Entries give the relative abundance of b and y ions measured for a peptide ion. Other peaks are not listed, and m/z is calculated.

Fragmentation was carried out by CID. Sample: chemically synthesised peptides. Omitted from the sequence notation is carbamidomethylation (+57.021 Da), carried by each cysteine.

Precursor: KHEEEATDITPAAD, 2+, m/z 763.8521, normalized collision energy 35
• m/z 266.161 (I=0.01) "b2"
• m/z 276.119 (I=0.01) "y3"
• m/z 373.172 (I=0.50) "y4"
• m/z 395.204 (I=0.01) "b3"
• m/z 413.190 (I=0.01) "b7++"
• m/z 470.704 (I=0.01) "b8++"
• m/z 474.219 (I=0.22) "y5"
• m/z 524.246 (I=0.02) "b4"
• m/z 527.246 (I=0.01) "b9++"
• m/z 577.770 (I=0.06) "b10++"
• m/z 587.304 (I=0.03) "y6"
• m/z 626.296 (I=0.05) "b11++"
• m/z 653.289 (I=0.11) "b5"
• m/z 661.815 (I=0.28) "b12++"
• m/z 697.333 (I=1.00) "b13++"
• m/z 702.330 (I=0.02) "y7"
• m/z 724.326 (I=0.05) "b6"
• m/z 803.378 (I=0.02) "y8"
• m/z 825.374 (I=0.07) "b7"
• m/z 874.415 (I=0.02) "y9"
• m/z 940.401 (I=0.09) "b8"
• m/z 1003.458 (I=0.01) "y10"
• m/z 1053.485 (I=0.40) "b9"
• m/z 1132.500 (I=0.01) "y11"
• m/z 1154.532 (I=0.94) "b10"
• m/z 1251.585 (I=0.01) "b11"
• m/z 1261.543 (I=0.01) "y12"
• m/z 1322.622 (I=0.01) "b12"
• m/z 1393.659 (I=0.01) "b13"
• m/z 1398.602 (I=0.01) "y13"

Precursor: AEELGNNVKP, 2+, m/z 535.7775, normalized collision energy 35
• m/z 201.087 (I=0.10) "b2"
• m/z 244.166 (I=0.32) "y2"
• m/z 314.674 (I=0.01) "y6++"
• m/z 330.130 (I=0.10) "b3"
• m/z 343.234 (I=0.03) "y3"
• m/z 371.216 (I=0.01) "y7++"
• m/z 435.738 (I=0.07) "y8++"
• m/z 443.214 (I=0.18) "b4"
• m/z 457.277 (I=0.13) "y4"
• m/z 478.246 (I=0.24) "b9++"
• m/z 500.235 (I=0.08) "b5"
• m/z 500.259 (I=0.08) "y9++"
• m/z 571.320 (I=0.03) "y5"
• m/z 614.278 (I=0.09) "b6"
• m/z 628.341 (I=0.41) "y6"
• m/z 728.321 (I=0.03) "b7"
• m/z 741.425 (I=0.16) "y7"
• m/z 827.389 (I=0.59) "b8"
• m/z 870.468 (I=0.14) "y8"
• m/z 955.484 (I=1.00) "b9"

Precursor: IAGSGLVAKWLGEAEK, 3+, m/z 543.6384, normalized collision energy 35
• m/z 185.128 (I=0.03) "b2"
• m/z 242.150 (I=0.01) "b3"
• m/z 267.132 (I=0.01) "y5++"
• m/z 276.155 (I=0.01) "y2"
• m/z 323.674 (I=0.01) "y6++"
• m/z 329.182 (I=0.01) "b4"
• m/z 347.193 (I=0.01) "y3"
• m/z 386.203 (I=0.01) "b5"
• m/z 399.248 (I=0.01) "b9++"
• m/z 416.714 (I=0.01) "y7++"
• m/z 476.235 (I=0.01) "y4"
• m/z 480.761 (I=0.01) "y8++"
• m/z 492.287 (I=0.01) "b10++"
• m/z 499.287 (I=0.01) "b6"
• m/z 516.280 (I=0.01) "y9++"
• m/z 533.257 (I=0.02) "y5"
• m/z 548.829 (I=0.01) "b11++"
• m/z 565.814 (I=0.01) "y10++"
• m/z 577.340 (I=0.01) "b12++"
• m/z 598.356 (I=0.01) "b7"
• m/z 622.356 (I=0.01) "y11++"
• m/z 641.861 (I=0.01) "b13++"
• m/z 646.341 (I=0.01) "y6"
• m/z 650.867 (I=0.02) "y12++"
• m/z 669.393 (I=0.01) "b8"
• m/z 677.380 (I=0.01) "b14++"
• m/z 694.383 (I=0.01) "y13++"
• m/z 722.893 (I=1.00) "y14++"
• m/z 741.901 (I=0.01) "b15++"
• m/z 758.412 (I=0.22) "y15++"
• m/z 797.488 (I=0.01) "b9"
• m/z 832.420 (I=0.01) "y7"
• m/z 960.515 (I=0.01) "y8"
• m/z 983.567 (I=0.01) "b10"
• m/z 1031.552 (I=0.01) "y9"
• m/z 1096.651 (I=0.01) "b11"
• m/z 1130.620 (I=0.01) "y10"
• m/z 1153.673 (I=0.01) "b12"
• m/z 1243.704 (I=0.01) "y11"
• m/z 1282.715 (I=0.01) "b13"
• m/z 1300.726 (I=0.01) "y12"
• m/z 1387.758 (I=0.01) "y13"

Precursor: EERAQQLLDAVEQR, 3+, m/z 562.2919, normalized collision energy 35
• m/z 175.119 (I=0.01) "y1"
• m/z 208.100 (I=0.01) "b3++"
• m/z 259.092 (I=0.02) "b2"
• m/z 266.148 (I=0.02) "y4++"
• m/z 303.178 (I=0.13) "y2"
• m/z 307.648 (I=0.02) "b5++"
• m/z 359.180 (I=0.06) "y6++"
• m/z 371.678 (I=0.06) "b6++"
• m/z 415.722 (I=0.12) "y7++"
• m/z 428.220 (I=0.42) "b7++"
• m/z 432.220 (I=0.74) "y3"
• m/z 472.264 (I=0.05) "y8++"
• m/z 484.762 (I=0.67) "b8++"
• m/z 531.289 (I=0.58) "y4"
• m/z 536.293 (I=0.07) "y9++"
• m/z 542.275 (I=0.48) "b9++"
• m/z 577.794 (I=0.56) "b10++"
• m/z 600.323 (I=0.01) "y10++"
• m/z 602.326 (I=0.28) "y5"
• m/z 614.289 (I=0.06) "b5"
• m/z 627.328 (I=0.54) "b11++"
• m/z 691.849 (I=0.18) "b12++"
• m/z 717.353 (I=1.00) "y6"
• m/z 742.348 (I=0.07) "b6"
• m/z 755.878 (I=0.08) "b13++"
• m/z 778.413 (I=0.02) "y13++"
• m/z 830.437 (I=0.23) "y7"
• m/z 855.432 (I=0.11) "b7"
• m/z 943.521 (I=0.02) "y8"
• m/z 968.516 (I=0.04) "b8"
• m/z 1071.579 (I=0.01) "y9"
• m/z 1083.543 (I=0.01) "b9"
• m/z 1154.580 (I=0.01) "b10"
• m/z 1253.648 (I=0.01) "b11"
• m/z 1270.675 (I=0.01) "y11"